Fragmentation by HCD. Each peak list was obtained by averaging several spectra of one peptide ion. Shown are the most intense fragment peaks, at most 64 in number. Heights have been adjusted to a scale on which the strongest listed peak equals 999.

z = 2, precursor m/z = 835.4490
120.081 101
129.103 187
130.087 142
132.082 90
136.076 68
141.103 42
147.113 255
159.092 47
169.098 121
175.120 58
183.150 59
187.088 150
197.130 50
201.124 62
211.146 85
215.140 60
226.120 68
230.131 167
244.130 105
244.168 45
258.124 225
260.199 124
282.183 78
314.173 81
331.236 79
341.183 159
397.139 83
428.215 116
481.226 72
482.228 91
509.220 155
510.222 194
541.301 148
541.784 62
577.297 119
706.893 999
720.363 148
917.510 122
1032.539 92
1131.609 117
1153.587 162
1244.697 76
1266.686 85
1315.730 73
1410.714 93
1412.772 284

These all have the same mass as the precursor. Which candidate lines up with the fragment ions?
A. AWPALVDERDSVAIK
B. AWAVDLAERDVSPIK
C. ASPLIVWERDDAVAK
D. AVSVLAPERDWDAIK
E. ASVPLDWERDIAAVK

A; AWPALVDERDSVAIK.

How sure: 0.99
Ions assigned: y1-H2O = 129.103, y1-NH3 = 130.087, internal PA-CO = 141.103, y1 = 147.113, imm W = 159.092, internal PA = 169.098, a2 = 230.131, b2 = 258.124, y2 = 260.199, internal PAL = 282.183, y3 = 331.236, b10²⁺ = 577.297, y13²⁺ = 706.893, y8 = 917.510, y9 = 1032.539, y10 = 1131.609, b10 = 1153.587, y11 = 1244.697, y12 = 1315.730, b13 = 1410.714, y13 = 1412.772